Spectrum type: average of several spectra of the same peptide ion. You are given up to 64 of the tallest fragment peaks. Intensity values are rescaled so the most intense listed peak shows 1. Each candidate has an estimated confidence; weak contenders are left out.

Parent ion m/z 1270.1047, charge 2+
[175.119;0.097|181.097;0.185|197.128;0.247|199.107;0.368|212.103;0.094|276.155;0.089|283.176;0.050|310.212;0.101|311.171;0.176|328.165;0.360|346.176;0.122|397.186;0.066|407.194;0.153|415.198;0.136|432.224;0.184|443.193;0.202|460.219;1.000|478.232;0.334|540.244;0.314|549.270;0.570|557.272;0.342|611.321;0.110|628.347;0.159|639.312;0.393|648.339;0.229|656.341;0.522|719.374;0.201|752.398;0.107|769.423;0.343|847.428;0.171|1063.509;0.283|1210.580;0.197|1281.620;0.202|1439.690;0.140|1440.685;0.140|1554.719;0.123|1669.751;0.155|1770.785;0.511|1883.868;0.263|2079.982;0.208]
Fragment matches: 276.155 y2, 407.194 y3, 478.232 y4, 549.270 y5, 648.339 y6, 719.374 y7, 847.428 y8, 1063.509 y10, 1210.580 y11, 1281.620 y12, 1439.690 y14, 1554.719 y15, 1669.751 y16, 1770.785 y17, 1883.868 y18, 2079.982 y20, 199.107 b2, 346.176 b3, 460.219 b4, 557.272 b5, 656.341 b6, 769.423 b7, 181.097 b2-18, 328.165 b3-18, 443.193 b4-17, 540.244 b5-17, 639.312 b6-17, 752.398 b7-17, 432.224 a4, 628.347 a6, 197.128 PV internal, 212.103 NP internal, 310.212 PVI internal, 311.171 NPV internal, 1440.685 y14 M+1
Putative peptide: PTFNPVITDDSAAFSEQAVAAMEK
Probability: 99%
Modifications: none
Calculated monoisotopic mass: 2538.1948 Da
Matched intensity: 95%
Cleavages seen: 19 of 23
Protein's organism: Escherichia coli
Residues the ladder does not order: P1-T2, S11-A12, S15-E16, E23-K24

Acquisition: The sample was sourced from Escherichia coli. Tandem mass spectra were obtained by HCD.